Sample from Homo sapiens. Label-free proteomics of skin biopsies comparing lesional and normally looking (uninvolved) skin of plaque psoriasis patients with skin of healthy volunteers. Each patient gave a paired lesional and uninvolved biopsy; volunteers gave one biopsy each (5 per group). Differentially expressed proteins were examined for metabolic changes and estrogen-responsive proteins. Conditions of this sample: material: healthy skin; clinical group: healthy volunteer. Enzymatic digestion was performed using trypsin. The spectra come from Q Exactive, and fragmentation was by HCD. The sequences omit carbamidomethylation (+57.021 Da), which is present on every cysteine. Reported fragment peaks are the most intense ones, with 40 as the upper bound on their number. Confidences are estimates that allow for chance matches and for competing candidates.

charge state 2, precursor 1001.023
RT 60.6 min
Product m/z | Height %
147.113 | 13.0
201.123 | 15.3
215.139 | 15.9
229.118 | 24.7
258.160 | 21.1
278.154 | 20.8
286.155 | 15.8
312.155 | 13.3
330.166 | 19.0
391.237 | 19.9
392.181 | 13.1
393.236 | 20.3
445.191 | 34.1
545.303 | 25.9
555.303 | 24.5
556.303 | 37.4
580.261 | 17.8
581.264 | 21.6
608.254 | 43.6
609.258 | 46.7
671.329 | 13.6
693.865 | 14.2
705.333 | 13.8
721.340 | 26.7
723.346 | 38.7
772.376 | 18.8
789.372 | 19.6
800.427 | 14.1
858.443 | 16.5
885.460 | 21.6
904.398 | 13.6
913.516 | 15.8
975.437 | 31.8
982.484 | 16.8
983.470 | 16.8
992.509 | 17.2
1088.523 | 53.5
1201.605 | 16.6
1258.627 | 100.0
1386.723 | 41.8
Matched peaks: [(201.123, "int(SL)"), (215.139, "y2"), (229.118, "int(VE)"), (258.160, "a2"), (286.155, "b2"), (312.155, "int(ESL-H2O)"), (330.166, "int(ESL)"), (545.303, "y5"), (693.865, "y13++"), (789.372, "y7"), (800.427, "b7"), (858.443, "y16++"), (904.398, "y8"), (913.516, "b8"), (975.437, "y9"), (992.509, "parent-NH3++"), (1088.523, "y10"), (1201.605, "y11"), (1258.627, "y12"), (1386.723, "y13")]
Match: WVESLKGILADEDSSRPV
Confidence: 99%
Other candidates: none close
Modifications: none
Theoretical neutral mass: 2000.0215 Da
Matched intensity: 51%
Cleavages seen: 10 of 17
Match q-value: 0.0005
Protein match: Fatty acid synthase (FASN, P49327)
Location: 1424-1441
Taxon: Homo sapiens
Observed mass: 2000.031 Da
Peptide ends: one end was not made by the enzyme